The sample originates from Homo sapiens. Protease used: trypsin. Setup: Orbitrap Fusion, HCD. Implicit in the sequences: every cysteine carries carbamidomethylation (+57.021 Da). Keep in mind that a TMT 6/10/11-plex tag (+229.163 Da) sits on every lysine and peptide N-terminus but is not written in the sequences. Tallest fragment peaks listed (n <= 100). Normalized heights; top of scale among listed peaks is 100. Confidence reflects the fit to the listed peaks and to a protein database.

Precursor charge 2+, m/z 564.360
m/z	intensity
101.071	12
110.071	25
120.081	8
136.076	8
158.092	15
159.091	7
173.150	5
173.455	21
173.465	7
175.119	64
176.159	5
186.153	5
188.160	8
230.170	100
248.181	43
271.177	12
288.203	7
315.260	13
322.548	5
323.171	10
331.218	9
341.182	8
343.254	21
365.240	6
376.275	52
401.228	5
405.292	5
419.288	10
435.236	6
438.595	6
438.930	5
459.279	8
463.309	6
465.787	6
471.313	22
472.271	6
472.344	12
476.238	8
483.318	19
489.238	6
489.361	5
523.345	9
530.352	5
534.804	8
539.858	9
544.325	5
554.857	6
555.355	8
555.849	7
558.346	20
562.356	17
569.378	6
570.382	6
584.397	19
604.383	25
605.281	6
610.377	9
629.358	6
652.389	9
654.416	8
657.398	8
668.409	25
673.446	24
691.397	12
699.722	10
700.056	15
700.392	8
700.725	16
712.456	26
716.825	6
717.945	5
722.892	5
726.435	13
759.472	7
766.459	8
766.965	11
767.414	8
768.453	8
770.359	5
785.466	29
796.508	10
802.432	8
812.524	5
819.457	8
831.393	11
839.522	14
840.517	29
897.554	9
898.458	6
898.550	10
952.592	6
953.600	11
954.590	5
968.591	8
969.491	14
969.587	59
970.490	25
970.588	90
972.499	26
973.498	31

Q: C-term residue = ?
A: R, that is, arginine.

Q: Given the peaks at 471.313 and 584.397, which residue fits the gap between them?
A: The gap amounts to 113.084; the matching residue is leucine or isoleucine (L/I) at residue mass 113.084.

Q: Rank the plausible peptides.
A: IQIQQLR
Match confidence: probable

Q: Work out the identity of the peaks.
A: Q immonium (101.071) | y1-NH3 (158.092) | y1 (175.119) | cleaved tag (230.170) | y2-NH3 (271.177) | y2 (288.203) | a1 (315.260) | b1 (343.254) | b2 (471.313) | y4 (544.325) | precursor-H2O 2+ (555.355) | precursor-NH3 2+ (555.849) | b3 (584.397) | b4 (712.456) | y6 (785.466) | a5 (812.524) | b5 (840.517) | b6 (953.600)
Likely interfering peptide: TGAVPALIR (2+, m/z 563.86): b3 (459.279) | b4 (558.346) | y5 (569.378) | b6 (726.435) | y8 (796.508) | b7 (839.522)